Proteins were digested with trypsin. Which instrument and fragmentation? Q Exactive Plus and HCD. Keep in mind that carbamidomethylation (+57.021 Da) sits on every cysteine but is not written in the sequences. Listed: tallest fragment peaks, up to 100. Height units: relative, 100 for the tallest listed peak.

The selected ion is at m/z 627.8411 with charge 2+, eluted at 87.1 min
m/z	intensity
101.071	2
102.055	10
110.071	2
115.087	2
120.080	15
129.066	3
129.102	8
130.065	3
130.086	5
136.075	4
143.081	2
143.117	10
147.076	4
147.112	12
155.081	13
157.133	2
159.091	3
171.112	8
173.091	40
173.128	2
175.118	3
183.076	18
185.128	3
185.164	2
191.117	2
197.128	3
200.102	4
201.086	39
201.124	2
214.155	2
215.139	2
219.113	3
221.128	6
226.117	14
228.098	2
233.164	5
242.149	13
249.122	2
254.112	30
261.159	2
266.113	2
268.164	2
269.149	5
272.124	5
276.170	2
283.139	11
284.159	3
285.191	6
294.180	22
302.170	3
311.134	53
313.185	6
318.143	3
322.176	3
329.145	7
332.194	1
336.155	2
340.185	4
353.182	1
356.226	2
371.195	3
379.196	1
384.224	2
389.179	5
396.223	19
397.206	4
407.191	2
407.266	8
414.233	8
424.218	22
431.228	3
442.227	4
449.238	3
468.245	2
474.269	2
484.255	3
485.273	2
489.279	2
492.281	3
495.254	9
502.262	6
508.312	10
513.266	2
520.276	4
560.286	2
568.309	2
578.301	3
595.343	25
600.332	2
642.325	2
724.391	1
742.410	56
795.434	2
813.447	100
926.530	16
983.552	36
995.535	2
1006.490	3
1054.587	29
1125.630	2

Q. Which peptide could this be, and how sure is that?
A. EAAGLAFSTLFK (0.99)

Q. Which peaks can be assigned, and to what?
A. 813.447 is y7; 742.410 is y6; 311.134 is b4-H2O; 173.091 is a2; 201.086 is b2; 983.552 is y9; 254.112 is b3-H2O; 1054.587 is y10; 595.343 is y5; 294.180 is y2; 424.218 is b5-H2O; 183.076 is b2-H2O; 926.530 is y8; 120.080 is Imm-F; 242.149 is int. AGL; 147.112 is y1; 102.055 is a1; 508.312 is y4; 143.117 is int. GL-CO; 495.254 is b6-H2O; 129.102 is y1-H2O; 407.266 is y3; 171.112 is int. GL; 414.233 is a5; 329.145 is b4; 313.185 is int. AAGL; 130.086 is y1-NH3; 272.124 is b3; 233.164 is int. LF-CO; 200.102 is int. AAG; 442.227 is b5; 129.066 is int. AG; 449.238 is int. FSTL; 197.128 is int. TL-H2O; 219.113 is int. AF; 185.128 is int. LA; 284.159 is int. STL-H2O; 492.281 is y9++; 318.143 is int. FST-H2O; 302.170 is int. STL; 261.159 is int. LF; 795.434 is y7-H2O; 143.081 is int. AA; 1125.630 is y11; 215.139 is int. TL; 191.117 is int. AF-CO; 276.170 is y2-H2O; 336.155 is int. FST; 157.133 is int. LA-CO; 485.273 is a6; 513.266 is b6; 407.191 is int. AFST; 642.325 is b7-H2O; 101.071 is int. AG-CO; 115.087 is int. AA-CO; 332.194 is int. LAF

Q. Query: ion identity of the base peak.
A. That peak, m/z 813.447, is y7: the last 7 residues (AFSTLFK), charge 1+.

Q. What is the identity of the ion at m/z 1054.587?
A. What appears at m/z 1054.587 is y10, namely the last 10 residues (AGLAFSTLFK), charge 1+.

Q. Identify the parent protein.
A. TOG domain-containing protein (Mp_6g12110, A0AAF6BR48), residues 1989 to 2000 (shared; other genes: 1).